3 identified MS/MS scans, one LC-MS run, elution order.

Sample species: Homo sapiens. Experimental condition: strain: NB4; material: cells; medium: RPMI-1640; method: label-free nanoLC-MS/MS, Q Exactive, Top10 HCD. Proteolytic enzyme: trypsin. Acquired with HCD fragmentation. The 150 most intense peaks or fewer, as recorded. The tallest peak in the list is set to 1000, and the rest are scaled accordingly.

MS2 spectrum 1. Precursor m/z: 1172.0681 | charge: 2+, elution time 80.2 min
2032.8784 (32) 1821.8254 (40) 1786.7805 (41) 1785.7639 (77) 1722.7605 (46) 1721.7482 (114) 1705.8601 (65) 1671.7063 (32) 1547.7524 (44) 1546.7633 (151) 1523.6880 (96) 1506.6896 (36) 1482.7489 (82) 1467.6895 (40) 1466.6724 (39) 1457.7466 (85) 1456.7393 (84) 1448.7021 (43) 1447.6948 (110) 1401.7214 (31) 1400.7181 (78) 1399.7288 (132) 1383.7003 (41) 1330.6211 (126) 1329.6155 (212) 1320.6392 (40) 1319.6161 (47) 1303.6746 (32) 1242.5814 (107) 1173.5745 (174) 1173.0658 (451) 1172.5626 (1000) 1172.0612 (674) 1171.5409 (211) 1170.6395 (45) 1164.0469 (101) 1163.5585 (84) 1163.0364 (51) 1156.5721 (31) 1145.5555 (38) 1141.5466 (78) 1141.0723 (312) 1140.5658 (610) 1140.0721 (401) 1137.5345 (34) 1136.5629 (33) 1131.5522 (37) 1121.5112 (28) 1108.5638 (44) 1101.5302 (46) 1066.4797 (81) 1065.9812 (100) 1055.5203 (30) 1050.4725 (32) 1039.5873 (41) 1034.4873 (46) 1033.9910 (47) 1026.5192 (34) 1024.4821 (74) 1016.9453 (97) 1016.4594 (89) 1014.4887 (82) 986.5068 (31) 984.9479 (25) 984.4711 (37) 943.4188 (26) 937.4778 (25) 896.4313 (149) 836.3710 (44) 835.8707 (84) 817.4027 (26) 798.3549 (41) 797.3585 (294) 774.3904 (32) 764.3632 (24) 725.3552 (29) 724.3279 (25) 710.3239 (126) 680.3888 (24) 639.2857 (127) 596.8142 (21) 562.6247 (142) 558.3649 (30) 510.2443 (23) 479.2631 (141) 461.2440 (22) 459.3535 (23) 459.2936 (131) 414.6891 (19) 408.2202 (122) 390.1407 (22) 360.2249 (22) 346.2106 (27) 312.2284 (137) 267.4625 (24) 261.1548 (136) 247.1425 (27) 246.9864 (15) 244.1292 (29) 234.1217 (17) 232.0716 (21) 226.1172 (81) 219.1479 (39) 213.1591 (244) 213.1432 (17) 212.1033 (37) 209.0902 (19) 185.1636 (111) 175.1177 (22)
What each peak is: y2 +NK (261.1548); y3 +F (408.2202); y4 +A (479.2631); y5 +C[Carbamidomethyl] (639.2857); y6 +A (710.3239); y7 +S (797.3585); y8 +V (896.4313); y9 +Q (1024.4821); y11 +AF (1242.5814); y12 +S (1329.6155); y13 +H (1466.6724); y14 +G (1523.6880); y15++ +M[Oxidation] (835.8707); y16 +D (1785.7639); y18++ +FV (1016.4594); y19++ +V (1065.9812); b2 +IV (213.1591); b3 +V (312.2284); b4 +F (459.2936); b5 +V (558.3649); b9 (1014.4887); b10 +S (1101.5302); b12 +AF (1319.6161); b13 +Q (1447.6948); b14 +V (1546.7633); b15++ +S (817.4027); y2-NH3 (244.1292); y14-NH3 (1506.6896); y19-CH4SO++ (1033.9910); b13-CH4SO (1383.7003); a2 (185.1636); a9 (986.5068); precursor-H2O++ (1163.0364); precursor-NH3++ (1163.5585); precursor++ (1172.0612); internal-VF-CO (219.1479); internal-AC[Carbamidomethyl] (232.0716); internal-VF (247.1425); internal-VVF (346.2106); internal-SAC[Carbamidomethyl]A (390.1407); y7 isotope (798.3549); y15++ isotope (836.3710); y19-CH4SO++ isotope (1034.4873); y19++ isotope (1066.4797); precursor++ isotope (1172.5626); precursor++ 2nd isotope (1173.0658); precursor++ 3rd isotope (1173.5745); y12 isotope (1330.6211); b13 isotope (1448.7021); y16 isotope (1786.7805)
Best candidate: IVVFVDM[Oxidation]GHSAFQVSAC[Carbamidomethyl]AFNK, probability 0.99
Modifications: oxidation on M7 and carbamidomethylation on C17; Theoretical neutral mass: 2342.1188 Da; Intensity explained: 61%; Protein match: Heat shock protein 105 kDa (HSPH1, Q92598); Organism: Homo sapiens; Residues the ladder does not order: I1-V2, A11-F12, N20-K21

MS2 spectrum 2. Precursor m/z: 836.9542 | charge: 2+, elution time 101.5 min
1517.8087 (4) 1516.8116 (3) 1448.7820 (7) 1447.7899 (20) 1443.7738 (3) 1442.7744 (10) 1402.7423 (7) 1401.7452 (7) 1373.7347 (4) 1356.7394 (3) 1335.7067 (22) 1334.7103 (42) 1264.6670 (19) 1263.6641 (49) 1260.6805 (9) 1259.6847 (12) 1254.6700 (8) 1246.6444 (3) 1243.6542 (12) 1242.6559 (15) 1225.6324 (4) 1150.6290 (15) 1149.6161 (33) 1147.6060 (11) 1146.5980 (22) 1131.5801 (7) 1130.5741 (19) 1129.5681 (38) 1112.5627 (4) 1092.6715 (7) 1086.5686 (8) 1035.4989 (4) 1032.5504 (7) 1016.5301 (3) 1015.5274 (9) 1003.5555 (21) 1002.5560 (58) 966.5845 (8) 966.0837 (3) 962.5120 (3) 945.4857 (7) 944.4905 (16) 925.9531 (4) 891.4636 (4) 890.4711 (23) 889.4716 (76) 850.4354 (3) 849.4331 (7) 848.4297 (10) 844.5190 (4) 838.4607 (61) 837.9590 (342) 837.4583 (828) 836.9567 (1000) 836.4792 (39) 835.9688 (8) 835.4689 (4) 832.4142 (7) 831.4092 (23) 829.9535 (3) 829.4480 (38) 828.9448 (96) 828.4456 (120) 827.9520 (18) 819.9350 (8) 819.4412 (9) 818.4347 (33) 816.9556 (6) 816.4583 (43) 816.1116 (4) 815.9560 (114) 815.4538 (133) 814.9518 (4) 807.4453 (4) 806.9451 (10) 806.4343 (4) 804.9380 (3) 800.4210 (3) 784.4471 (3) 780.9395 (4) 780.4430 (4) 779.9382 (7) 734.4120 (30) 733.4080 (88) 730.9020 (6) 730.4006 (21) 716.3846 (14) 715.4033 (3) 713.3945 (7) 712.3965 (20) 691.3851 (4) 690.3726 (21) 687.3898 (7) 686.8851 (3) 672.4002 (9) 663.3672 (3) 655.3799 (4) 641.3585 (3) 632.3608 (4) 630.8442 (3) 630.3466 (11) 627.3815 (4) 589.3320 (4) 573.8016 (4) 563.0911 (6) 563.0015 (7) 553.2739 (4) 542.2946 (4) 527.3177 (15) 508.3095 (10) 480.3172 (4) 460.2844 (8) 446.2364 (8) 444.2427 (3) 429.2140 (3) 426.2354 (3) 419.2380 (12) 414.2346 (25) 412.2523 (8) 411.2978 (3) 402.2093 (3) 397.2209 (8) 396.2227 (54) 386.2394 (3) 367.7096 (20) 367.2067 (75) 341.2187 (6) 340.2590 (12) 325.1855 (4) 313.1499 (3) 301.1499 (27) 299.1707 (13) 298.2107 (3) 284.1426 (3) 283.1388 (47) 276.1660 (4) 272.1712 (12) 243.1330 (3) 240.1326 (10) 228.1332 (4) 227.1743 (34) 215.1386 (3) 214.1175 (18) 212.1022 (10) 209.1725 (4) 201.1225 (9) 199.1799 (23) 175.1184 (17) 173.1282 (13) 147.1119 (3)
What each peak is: y1 +R (175.1184); y2 +P (272.1712); y3 +F (419.2380); y5 +GR (632.3608); y6 +T (733.4080); y7 +D (848.4297); y9 +AI (1032.5504); y10 +N (1146.5980); y10++ (573.8016); y11 +I (1259.6847); y11++ (630.3466); y12++ +L (686.8851); y13++ +S (730.4006); y14++ +V (779.9382); b2 +[Carbamyl]-AV (214.1175); b3 +S (301.1499); b4 +L (414.2346); b5 +I (527.3177); b6 +N (641.3585); b7 +A (712.3965); b12 (1254.6700); b13 +F (1401.7452); y3-NH3 (402.2093); y6-H2O (715.4033); y6-NH3 (716.3846); y7-NH3 (831.4092); y8-NH3 (944.4905); y9-NH3 (1015.5274); y10-NH3 (1129.5681); y11-NH3 (1242.6559); y13-NH3 (1442.7744); b3-H2O (283.1388); b4-H2O (396.2227); a4 (386.2394); precursor-H2O++ (827.9520); precursor-NH3++ (828.4456); precursor++ (836.9567); internal-SL-CO (173.1282); internal-LI-CO (199.1799); internal-SL (201.1225); internal-LI (227.1743); internal-IN (228.1332); internal-INA (299.1707); internal-LIN (341.2187); internal-LINA (412.2523); b3-H2O isotope (284.1426); y11++ isotope (630.8442); b7 isotope (713.3945); y13++ isotope (730.9020); y6 isotope (734.4120); y14++ isotope (780.4430); y14++ 2nd isotope (780.9395); precursor-NH3++ isotope (828.9448); precursor-NH3++ 2nd isotope (829.4480); precursor-NH3++ 3rd isotope (829.9535); y7-NH3 isotope (832.4142); precursor++ isotope (837.4583); precursor++ 2nd isotope (837.9590); precursor++ 3rd isotope (838.4607); y7 isotope (849.4331); y7 2nd isotope (850.4354); y8-NH3 isotope (945.4857); y9-NH3 isotope (1016.5301); y10-NH3 isotope (1130.5741); y10-NH3 2nd isotope (1131.5801); y10 isotope (1147.6060); y11-NH3 isotope (1243.6542); y11 isotope (1260.6805); b13 isotope (1402.7423); y13-NH3 isotope (1443.7738)
Best candidate: [Carbamyl]-AVSLINAIDTGRFPR, probability 0.99
Modifications: carbamylation on the N-terminus; Theoretical neutral mass: 1671.9057 Da; Intensity explained: 74%; Protein match: COMM domain-containing protein 10 (COMMD10, Q9Y6G5); Organism: Homo sapiens; Residues the ladder does not order: G11-R12

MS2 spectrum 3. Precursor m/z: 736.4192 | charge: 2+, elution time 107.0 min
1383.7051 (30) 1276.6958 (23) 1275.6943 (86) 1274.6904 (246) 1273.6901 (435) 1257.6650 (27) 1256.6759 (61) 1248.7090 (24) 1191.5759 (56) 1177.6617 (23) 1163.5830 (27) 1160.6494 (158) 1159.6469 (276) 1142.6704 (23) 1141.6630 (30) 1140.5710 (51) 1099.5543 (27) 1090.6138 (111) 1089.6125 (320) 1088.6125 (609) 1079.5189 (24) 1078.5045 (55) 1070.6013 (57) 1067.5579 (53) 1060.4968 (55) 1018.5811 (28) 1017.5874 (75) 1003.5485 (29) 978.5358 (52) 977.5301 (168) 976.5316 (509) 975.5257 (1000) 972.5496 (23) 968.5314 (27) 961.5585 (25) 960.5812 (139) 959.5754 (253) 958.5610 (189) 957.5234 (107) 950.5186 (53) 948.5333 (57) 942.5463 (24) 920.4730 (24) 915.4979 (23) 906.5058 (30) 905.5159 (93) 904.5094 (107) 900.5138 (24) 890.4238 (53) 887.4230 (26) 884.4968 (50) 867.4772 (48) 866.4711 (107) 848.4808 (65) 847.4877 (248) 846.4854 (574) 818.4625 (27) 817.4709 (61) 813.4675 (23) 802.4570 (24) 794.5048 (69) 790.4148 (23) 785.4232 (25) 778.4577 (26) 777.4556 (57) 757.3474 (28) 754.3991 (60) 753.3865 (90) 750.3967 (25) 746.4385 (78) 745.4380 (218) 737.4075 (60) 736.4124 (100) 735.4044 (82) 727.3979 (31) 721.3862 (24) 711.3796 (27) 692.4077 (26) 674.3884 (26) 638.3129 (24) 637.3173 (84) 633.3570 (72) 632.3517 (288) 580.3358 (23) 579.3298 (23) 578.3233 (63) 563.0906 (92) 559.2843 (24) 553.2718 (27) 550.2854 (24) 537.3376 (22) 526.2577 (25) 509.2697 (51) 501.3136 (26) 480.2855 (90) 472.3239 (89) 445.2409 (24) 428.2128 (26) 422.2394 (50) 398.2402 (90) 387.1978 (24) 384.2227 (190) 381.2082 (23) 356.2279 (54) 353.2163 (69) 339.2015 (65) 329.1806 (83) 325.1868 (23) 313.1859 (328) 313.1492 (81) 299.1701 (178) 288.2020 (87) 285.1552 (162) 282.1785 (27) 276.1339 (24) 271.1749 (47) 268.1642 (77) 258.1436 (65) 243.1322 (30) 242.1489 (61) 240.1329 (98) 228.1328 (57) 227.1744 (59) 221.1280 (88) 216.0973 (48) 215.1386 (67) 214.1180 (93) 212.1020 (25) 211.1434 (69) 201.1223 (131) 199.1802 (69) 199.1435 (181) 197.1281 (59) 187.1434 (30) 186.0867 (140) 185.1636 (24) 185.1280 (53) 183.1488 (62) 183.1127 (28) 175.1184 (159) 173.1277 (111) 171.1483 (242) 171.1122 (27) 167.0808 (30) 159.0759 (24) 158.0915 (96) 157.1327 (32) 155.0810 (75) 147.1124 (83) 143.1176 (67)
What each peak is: y1 +R (175.1184); y2 +I (288.2020); y4 +AL (472.3239); y5 +C[Carbamidomethyl] (632.3517); y6 +L (745.4380); y7 +T (846.4854); y8 +Q[Deamidated] (975.5257); y9 +L (1088.6125); y10 +A (1159.6469); y11 +N (1273.6901); b2 +VV (199.1435); b3 +N (313.1859); b4 +A (384.2227); b7 +LQ[Deamidated]T (727.3979); y1-NH3 (158.0915); y2-NH3 (271.1749); y8-H2O (957.5234); y9-H2O (1070.6013); a2 (171.1483); a4 (356.2279); precursor++ (736.4124); internal-AL-CO (157.1327); internal-AL (185.1280); internal-NA (186.0867); internal-TL-CO (187.1434); internal-TL-H2O (197.1281); internal-LI-CO (199.1802); internal-VN (214.1180); internal-TL (215.1386); internal-LI (227.1744); internal-LQ[Deamidated] (243.1322); internal-VNA (285.1552); internal-NAL (299.1701); internal-VNAL (398.2402); internal-NALQ[Deamidated] (428.2128); y5 isotope (633.3570); y6 isotope (746.4385); y7 isotope (847.4877); y8 isotope (976.5316); y8 2nd isotope (977.5301); y8 3rd isotope (978.5358); y9 isotope (1089.6125); y9 2nd isotope (1090.6138); y10 isotope (1160.6494); y11 isotope (1274.6904); y11 2nd isotope (1275.6943); y11 3rd isotope (1276.6958)
Best candidate: VVNALQ[Deamidated]TLC[Carbamidomethyl]ALIR, probability 0.99
Modifications: deamidation on Q6 and carbamidomethylation on C9; Theoretical neutral mass: 1470.8228 Da; Intensity explained: 61%; Protein match: Armadillo-like helical domain-containing protein 3 (ARMH3, Q5T2E6); Organism: Homo sapiens; Residues the ladder does not order: A10-L11